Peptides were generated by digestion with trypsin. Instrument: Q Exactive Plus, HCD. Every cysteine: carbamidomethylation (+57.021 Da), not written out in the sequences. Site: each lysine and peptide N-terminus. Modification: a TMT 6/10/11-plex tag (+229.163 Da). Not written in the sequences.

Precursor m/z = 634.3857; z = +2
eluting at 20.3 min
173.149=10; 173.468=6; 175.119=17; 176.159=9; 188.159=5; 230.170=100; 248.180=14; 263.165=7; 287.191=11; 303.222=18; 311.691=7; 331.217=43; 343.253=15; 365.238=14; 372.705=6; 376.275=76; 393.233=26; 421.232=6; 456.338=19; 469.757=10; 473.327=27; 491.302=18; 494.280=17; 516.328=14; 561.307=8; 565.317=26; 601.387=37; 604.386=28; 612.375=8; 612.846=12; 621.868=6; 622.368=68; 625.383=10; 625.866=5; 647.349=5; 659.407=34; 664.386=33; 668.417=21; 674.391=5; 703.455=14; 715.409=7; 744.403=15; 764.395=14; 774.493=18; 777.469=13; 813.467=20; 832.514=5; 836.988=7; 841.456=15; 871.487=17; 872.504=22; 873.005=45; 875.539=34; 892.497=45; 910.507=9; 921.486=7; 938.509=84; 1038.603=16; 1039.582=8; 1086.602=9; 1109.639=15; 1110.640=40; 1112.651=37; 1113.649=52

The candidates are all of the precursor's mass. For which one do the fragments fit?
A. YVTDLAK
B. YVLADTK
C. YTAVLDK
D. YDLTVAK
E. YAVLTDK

Pick C, YTAVLDK. A count of matched b and y ions gives 4 for A, 4 for B, 12 for C, 4 for D and 6 for E.

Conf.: firm
Peak labels:
- y1 +K, 376.28
- y2 +D, 491.30
- y3 +L, 604.39
- y4 +V, 703.46
- y5 +A, 774.49
- y6 +T, 875.54
- b1 +Y, 393.23
- b2 +T, 494.28
- b3 +A, 565.32
- b4 +V, 664.39
- b5 +L, 777.47
- b6 +D, 892.50
- a1, 365.24
- p-H2O²⁺, 625.38
- intact tag, 230.17
Apparently also in the isolation window: TTELKPDWPK (3+), giving y2 473.33, b3 561.31, y3 659.41, b4 674.39, y5 871.49